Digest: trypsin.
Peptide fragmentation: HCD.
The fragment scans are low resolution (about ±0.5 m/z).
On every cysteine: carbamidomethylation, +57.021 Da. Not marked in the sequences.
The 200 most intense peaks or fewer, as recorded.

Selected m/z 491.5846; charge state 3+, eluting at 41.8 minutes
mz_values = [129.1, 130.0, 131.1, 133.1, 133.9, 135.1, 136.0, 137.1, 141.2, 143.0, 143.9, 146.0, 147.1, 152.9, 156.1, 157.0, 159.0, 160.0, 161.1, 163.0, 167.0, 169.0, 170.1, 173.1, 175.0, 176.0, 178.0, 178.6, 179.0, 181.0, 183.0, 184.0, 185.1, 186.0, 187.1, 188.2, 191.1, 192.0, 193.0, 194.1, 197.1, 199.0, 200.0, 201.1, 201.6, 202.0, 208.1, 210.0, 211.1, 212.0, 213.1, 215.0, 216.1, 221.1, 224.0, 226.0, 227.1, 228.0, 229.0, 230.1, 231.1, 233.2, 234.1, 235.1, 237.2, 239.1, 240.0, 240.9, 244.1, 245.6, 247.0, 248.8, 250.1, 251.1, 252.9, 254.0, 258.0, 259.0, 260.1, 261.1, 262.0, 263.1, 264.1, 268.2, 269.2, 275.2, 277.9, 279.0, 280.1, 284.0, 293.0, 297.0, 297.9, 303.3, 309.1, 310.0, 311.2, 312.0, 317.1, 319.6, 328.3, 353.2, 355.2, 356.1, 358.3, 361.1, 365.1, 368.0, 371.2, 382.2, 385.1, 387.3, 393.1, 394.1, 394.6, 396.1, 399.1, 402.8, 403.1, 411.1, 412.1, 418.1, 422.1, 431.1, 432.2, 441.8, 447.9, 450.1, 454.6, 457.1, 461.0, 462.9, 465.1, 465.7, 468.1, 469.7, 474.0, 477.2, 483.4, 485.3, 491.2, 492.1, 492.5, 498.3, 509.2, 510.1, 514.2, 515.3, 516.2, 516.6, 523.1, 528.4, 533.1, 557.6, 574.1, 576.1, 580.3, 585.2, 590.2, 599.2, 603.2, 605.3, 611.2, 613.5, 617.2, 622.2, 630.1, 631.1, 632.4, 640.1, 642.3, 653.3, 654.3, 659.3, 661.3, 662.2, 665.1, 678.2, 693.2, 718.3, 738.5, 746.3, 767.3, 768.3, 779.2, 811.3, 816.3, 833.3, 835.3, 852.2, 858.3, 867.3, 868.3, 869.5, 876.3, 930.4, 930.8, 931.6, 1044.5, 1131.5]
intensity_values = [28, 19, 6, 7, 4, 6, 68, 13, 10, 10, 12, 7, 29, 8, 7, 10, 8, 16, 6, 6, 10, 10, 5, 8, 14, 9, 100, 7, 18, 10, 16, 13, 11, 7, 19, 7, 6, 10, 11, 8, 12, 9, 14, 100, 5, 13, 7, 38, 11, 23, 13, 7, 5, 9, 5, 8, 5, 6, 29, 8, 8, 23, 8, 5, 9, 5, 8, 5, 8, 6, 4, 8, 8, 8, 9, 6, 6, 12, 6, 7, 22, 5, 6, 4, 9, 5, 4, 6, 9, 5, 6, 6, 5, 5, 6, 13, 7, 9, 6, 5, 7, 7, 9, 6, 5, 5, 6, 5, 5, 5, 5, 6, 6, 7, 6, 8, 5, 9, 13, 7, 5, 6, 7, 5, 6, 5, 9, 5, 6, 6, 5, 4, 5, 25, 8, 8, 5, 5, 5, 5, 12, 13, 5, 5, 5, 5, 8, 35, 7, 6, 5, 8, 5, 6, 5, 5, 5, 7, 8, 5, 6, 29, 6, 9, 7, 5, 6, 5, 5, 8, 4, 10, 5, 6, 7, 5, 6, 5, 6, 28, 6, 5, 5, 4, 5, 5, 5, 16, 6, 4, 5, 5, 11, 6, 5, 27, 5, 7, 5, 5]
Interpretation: DLISNPDIHGTYK - almost certain
Modified residues: none
Formula: C65H101N17O22
Theoretical neutral mass: 1471.7307 Da
Error: +0.9 ppm
Intensity explained: 24%
Specificity: one end was not made by the enzyme
Assigned peaks: 147.1: y1 +K | 310.0: y2 +Y | 468.1: y4 +GT | 605.3: y5 +H | 718.3: y6 +I | 833.3: y7 +D | 930.4: y8 +P | 465.7: y8^2 | 1131.5: y10 +SN | 229.0: b2 +DL | 640.1: b6 | 868.3: b8 +DI | 129.1: y1-H2O | 201.1: a2 | 515.3: a5 | 136.0: immonium Y | 869.5: b8 13C